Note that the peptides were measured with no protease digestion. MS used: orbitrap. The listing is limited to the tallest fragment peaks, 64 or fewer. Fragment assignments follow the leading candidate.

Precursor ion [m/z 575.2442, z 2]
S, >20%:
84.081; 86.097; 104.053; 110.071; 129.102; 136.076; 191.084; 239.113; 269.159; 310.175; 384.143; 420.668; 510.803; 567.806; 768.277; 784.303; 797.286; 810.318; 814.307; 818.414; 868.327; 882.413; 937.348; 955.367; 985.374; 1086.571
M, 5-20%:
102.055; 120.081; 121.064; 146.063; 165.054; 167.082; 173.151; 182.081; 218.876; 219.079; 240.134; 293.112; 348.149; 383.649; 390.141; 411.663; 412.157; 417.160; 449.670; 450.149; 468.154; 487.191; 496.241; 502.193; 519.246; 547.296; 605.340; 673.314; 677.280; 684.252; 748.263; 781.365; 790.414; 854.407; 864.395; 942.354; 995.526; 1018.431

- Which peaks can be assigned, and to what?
    182.08 y1 +Y
  310.18 y2 +K
  673.31 y5 +AYE
  1018.43 y8 +SEE
  219.08 b2 +MS
  191.08 a2
  84.08 immonium K-NH3
  102.06 immonium E
  104.05 immonium M
  136.08 immonium Y

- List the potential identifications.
  MSEEAYEKY (0.99)

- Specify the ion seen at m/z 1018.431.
  m/z 1018.431, ion y8, the last 8 residues (SEEAYEKY), charge 1+.